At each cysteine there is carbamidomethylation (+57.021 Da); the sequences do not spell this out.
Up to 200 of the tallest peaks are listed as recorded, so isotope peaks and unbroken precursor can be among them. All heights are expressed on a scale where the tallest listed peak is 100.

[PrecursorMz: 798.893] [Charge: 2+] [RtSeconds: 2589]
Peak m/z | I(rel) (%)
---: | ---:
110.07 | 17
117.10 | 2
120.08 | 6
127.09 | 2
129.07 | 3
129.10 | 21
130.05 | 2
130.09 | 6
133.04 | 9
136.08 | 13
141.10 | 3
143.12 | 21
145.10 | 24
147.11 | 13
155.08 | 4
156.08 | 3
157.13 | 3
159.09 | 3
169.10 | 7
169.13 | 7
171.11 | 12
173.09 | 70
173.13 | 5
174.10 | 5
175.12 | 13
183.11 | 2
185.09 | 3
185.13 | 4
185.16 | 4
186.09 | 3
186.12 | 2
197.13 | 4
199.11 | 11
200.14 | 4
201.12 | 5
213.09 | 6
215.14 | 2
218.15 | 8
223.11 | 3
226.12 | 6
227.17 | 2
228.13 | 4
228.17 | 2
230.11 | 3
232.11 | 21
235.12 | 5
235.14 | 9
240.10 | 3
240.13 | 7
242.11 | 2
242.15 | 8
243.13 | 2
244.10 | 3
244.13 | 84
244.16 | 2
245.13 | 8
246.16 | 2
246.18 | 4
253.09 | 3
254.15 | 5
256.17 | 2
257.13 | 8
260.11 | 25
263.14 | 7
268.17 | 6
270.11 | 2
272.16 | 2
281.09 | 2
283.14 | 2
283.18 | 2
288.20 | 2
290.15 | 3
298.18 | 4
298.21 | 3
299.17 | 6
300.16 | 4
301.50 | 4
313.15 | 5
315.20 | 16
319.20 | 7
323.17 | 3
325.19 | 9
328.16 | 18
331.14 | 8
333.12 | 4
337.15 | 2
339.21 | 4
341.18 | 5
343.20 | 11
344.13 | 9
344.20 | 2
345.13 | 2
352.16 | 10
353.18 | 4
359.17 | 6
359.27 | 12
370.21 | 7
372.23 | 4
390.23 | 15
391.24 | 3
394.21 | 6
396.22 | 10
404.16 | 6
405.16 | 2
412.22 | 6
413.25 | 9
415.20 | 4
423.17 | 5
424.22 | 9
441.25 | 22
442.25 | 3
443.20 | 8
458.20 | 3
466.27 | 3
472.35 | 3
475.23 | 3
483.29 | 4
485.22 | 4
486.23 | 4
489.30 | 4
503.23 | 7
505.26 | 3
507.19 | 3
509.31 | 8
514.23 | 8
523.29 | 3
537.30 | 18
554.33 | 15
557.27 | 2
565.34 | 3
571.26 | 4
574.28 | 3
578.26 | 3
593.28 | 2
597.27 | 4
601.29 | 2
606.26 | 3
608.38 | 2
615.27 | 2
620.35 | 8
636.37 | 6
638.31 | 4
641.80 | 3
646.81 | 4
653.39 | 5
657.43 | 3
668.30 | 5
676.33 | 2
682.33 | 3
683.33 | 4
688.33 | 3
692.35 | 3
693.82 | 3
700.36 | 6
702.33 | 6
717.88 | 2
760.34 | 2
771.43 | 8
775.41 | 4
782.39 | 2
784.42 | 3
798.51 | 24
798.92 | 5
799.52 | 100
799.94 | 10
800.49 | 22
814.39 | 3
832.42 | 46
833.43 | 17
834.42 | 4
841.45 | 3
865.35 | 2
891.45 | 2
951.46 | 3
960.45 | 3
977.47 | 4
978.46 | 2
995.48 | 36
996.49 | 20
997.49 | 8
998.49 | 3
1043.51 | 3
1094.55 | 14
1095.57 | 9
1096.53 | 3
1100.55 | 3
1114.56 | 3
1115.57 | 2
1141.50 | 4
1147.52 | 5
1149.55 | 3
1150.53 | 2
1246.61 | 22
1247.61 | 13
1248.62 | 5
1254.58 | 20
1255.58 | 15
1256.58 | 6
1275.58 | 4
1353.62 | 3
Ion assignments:
b3	244.13
b2	173.09
y8	832.42
y9	995.48
a2	145.10
y1-H2O	129.10
y9 isotope	996.49
y11	1254.58
y8 isotope	833.43
a4	315.20
y4	390.23
y11 isotope	1255.58
y10	1094.55
y1	147.11
immonium Y	136.08
b4	343.20
b4-H2O	325.19
immonium C(cam)	133.04
internal PDM	344.13
y2	218.15
y6	620.35
b3 isotope	245.13
y9 2nd isotope	997.49
internal AAV	242.15
internal PDMV	443.20
internal AVC	331.14
internal PDMVA	514.23
y3	319.20
b5	503.23
b3-H2O	226.12
y11 2nd isotope	1256.58
y1-NH3	130.09
internal VCV	359.17
internal VAT-H2O	254.15
b2 isotope	174.10
internal CVY	423.17
y2-NH3	201.12
y2-H2O	200.14
y5	489.30
b5-H2O	485.22
b2-H2O	155.08
y4-H2O	372.23
y9-H2O	977.47
y9 3rd isotope	998.49
a5	475.23
internal YPDM	507.19
y4 isotope	391.24
y9-NH3	978.46
internal VAT	272.16
b4 isotope	344.20
internal PDM isotope	345.13
Sequences that fit:
  TAAVCVYPDMVATAK: secure
Modifications: only the fixed ones; Chemical formula: C69H113N17O22S2; Share of listed intensity explained: 41%; Protein match: Deoxyribose-phosphate aldolase (deoC, A0ABY6IHY5); Taxon: Streptomyces peucetius; Stretches of unproven order: T1-A2, P8-D9

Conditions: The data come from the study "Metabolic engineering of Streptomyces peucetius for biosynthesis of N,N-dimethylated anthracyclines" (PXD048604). Species sampled: Streptomyces peucetius subsp. caesius. Digestion of the proteins employed trypsin. Instrument: Q Exactive HF; fragmentation: HCD.